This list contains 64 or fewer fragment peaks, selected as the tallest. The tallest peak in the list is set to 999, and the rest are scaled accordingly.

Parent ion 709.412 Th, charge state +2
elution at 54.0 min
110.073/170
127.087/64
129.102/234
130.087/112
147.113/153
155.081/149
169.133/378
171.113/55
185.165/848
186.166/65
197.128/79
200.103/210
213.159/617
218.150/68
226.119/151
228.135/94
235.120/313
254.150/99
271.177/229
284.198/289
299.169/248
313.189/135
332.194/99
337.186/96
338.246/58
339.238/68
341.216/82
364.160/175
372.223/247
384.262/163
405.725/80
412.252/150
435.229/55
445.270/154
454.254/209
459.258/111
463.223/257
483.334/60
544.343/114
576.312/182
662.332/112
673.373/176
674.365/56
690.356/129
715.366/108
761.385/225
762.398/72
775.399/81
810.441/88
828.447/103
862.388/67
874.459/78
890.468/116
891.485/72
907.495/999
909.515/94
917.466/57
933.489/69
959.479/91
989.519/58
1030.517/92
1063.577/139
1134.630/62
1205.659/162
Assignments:
ion	m/z
y1	147.113
y2	218.150
y3	332.194
y4	445.270
y5	544.343
y7	810.441
y7^2+	405.725
y8	907.495
y8^2+	454.254
y10	1063.577
y11	1134.630
y12	1205.659
b2	213.159
b3	284.198
b5	412.252
y1-H2O	129.102
y1-NH3	130.087
y8-NH3	890.468
a2	185.165
a5	384.262
internal-VP-CO	169.133
internal-VA	171.113
internal-VP	197.128
internal-AAG	200.103
internal-LN	228.135
internal-PH	235.120
internal-GVP	254.150
internal-LNA	299.169
internal-PHE	364.160
internal-PHEVL	576.312
internal-PHEVLN	690.356
immonium H	110.073
a2 iso1	186.166
Top candidate: LVAAGVPHEVLNAK - confident, 99%
Elemental formula: C64H108N18O18
Theoretical neutral mass: 1416.8089 Da
Bonds covered: 11 of 13
Source protein: Protein translocase subunit SecA 1 (secA1, Q97PD6)
Position in protein: 450-463
Observed mass: 1416.809 Da
Residues the ladder does not order: L1-V2, H8-E9

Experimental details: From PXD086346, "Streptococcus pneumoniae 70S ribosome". Taxon: Streptococcus pneumoniae TIGR4. Sample conditions: strain: TIGR4; material: purified 70S ribosome; extract: in-gel trypsin digest, three gel slices. For digestion, trypsin was used. MS used: Q Exactive HF.